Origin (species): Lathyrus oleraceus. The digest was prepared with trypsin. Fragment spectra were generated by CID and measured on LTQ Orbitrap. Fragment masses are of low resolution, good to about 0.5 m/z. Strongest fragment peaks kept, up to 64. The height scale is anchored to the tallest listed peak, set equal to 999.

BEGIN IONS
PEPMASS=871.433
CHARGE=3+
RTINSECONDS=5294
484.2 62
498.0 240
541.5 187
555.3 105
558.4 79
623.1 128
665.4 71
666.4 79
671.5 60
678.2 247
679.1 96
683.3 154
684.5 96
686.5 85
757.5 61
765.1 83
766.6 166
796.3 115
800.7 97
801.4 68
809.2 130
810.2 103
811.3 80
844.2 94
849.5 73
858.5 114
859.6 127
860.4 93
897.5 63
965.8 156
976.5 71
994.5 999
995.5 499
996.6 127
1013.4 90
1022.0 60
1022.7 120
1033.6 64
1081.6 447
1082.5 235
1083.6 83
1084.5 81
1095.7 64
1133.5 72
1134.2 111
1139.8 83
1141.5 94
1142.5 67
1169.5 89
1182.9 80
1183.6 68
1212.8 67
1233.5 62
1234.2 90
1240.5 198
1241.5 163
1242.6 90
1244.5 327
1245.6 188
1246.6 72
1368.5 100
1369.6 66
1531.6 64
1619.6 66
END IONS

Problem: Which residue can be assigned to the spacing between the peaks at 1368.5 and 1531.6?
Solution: The match is tyrosine (Y): gap 163.1, residue mass 163.1.

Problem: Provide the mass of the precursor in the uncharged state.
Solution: (m/z − 1.00728) × 3 = 2611.277 Da.

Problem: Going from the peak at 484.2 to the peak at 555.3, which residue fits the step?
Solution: That is a gap of 71.1, so it matches alanine (A) (residue mass 71.0).

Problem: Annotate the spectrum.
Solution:
484.2: y4+
541.5: y10++
555.3: y5+
683.3: y6+ or b6+
757.5: b14-H2O++
765.1: y14++
766.6: b14++
796.3: y7+
800.7: y15++ or b15-H2O++
844.2: y16++
849.5: b16-H2O++
858.5: b16++
897.5: y8+
965.8: y18++ or b18++
976.5: y9-H2O+
994.5: y9+
995.5: y9+ iso1
1013.4: b9+
1022.0: y19++
1081.6: y10+
1082.5: y10+ iso1
1095.7: y20++
1133.5: b21++
1141.5: b11+
1142.5: b11+ iso1
1169.5: b22++
1212.8: y22++
1233.5: b23++
1240.5: b12+
1241.5: b12+ iso1
1244.5: y11+
1245.6: y11+ iso1
1368.5: b13+
1369.6: b13+ iso1
1531.6: b14+

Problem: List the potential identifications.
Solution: GMFSFLKDSAGVQYSPTLQAHAEK (confidence 99%)

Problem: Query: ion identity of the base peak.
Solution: The m/z 994.5 peak is y9+, meaning the last 9 residues (PTLQAHAEK), charge 1+.